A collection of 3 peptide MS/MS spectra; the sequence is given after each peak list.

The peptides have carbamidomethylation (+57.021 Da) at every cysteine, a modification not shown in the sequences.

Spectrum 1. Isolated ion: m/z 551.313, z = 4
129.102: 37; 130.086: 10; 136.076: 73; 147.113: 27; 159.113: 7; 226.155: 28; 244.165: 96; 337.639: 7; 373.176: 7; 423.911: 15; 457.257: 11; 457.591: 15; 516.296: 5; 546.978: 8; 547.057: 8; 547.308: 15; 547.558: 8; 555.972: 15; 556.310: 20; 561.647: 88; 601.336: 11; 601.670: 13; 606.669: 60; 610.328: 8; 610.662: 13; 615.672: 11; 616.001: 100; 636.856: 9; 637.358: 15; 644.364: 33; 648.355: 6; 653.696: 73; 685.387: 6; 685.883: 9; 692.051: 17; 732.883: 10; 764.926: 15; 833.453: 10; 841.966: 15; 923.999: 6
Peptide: MQRTIVIRRDYLHYLPK
Chance of being right: 0.90
What each peak is:
147.113  y1
244.165  y2
423.911  b10+++
841.966  b13++
561.647  b13+++
616.001  b14+++
653.696  b15+++
129.102  y1-H2O
130.086  y1-NH3
226.155  y2-H2O
764.926  b12-NH3++
833.453  b13-NH3++
547.057  precursor-NH3++++
136.076  immonium Y
547.308  precursor-NH3++++ isotope
547.558  precursor-NH3++++ 2nd isotope

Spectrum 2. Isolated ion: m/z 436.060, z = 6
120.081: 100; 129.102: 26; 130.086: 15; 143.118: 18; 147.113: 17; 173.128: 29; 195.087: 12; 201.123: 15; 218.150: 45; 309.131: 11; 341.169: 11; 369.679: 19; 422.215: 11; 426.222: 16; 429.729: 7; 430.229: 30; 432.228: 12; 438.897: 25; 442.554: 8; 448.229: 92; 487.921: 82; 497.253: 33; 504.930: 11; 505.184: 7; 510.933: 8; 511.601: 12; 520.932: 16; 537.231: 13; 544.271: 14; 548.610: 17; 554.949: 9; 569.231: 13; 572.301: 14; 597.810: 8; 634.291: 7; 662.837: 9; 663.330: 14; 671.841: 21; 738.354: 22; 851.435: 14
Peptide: MGDRGRLARASGNFATVIGHNPDAK
Chance of being right: 0.90
What each peak is:
147.113  y1
218.150  y2
430.229  y4
544.271  y5
341.169  y6++
738.354  y7
369.679  y7++
851.435  y8
426.222  y8++
671.841  b13++
448.229  b13+++
497.253  b14+++
520.932  b15+++
129.102  y1-H2O
130.086  y1-NH3
201.123  y2-NH3
662.837  b13-H2O++
195.087  int. GH
309.131  int. GHN
422.215  int. IGHN
120.081  immonium F

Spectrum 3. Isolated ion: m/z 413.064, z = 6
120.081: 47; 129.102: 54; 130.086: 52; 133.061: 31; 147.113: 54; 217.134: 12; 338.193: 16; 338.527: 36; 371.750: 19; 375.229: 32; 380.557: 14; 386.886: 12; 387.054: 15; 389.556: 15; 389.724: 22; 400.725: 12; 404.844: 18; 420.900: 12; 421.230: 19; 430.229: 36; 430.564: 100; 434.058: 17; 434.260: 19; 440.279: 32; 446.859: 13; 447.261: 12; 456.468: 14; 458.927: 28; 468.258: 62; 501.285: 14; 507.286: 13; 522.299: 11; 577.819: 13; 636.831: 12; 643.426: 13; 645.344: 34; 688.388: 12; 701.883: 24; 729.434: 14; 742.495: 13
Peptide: DQFHIRM(ox)RLHPFHVIRINK
Chance of being right: 0.90
What each peak is:
147.113  y1
643.426  y5
742.495  y6
371.750  y6++
440.279  y7++
375.229  y9+++
129.102  y1-H2O
130.086  y1-NH3
120.081  immonium F

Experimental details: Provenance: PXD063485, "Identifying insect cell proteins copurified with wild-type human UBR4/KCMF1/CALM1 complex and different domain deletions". Sample: Trichoplusia ni. The sample: strain: High Five cells; material: purified recombinant human UBR4/KCMF1/CALM1 complex with copurified insect proteins; extract: HisTrap affinity and size-exclusion purification. The proteins had been digested by trypsin. The spectra come from Orbitrap Exploris 480, and fragmentation was by HCD.